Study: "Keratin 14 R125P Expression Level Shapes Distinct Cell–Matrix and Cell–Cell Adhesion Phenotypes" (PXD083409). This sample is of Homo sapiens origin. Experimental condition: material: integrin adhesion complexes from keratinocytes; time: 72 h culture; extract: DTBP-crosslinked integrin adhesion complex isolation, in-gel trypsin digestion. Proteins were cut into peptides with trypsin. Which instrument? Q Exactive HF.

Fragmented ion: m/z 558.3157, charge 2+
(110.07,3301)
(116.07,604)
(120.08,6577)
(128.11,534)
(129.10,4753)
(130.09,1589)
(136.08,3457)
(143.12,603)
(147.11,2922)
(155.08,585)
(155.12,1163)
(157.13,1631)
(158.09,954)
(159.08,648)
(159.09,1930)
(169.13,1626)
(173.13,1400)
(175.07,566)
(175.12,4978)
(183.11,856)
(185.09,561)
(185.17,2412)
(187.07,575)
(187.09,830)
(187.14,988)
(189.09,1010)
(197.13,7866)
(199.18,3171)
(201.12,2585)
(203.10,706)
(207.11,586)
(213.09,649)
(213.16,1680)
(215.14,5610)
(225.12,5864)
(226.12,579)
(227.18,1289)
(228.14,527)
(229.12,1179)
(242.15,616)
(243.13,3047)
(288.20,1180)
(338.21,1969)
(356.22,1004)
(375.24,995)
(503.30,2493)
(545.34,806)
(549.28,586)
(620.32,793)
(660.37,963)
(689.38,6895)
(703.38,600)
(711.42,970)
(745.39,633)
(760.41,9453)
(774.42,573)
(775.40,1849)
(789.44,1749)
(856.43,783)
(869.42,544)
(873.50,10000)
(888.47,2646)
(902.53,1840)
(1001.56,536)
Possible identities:
1. [Acetyl]-SLLAWQSLR | favoured, 80%
Peak assignments: y1 175.12 | y2 288.20 | y3 375.24 | y4 503.30 | y5 689.38 | y6 760.41 | y7 873.50 | b2 243.13 | b3 356.22 | y1-NH3 158.09 | b2-H2O 225.12 | b3-H2O 338.21 | a2 215.14 | internal SL-CO 173.13 | internal SL-H2O 183.11 | internal LL-CO 199.18 | internal SL 201.12 | internal LL 227.18 | immonium W 159.09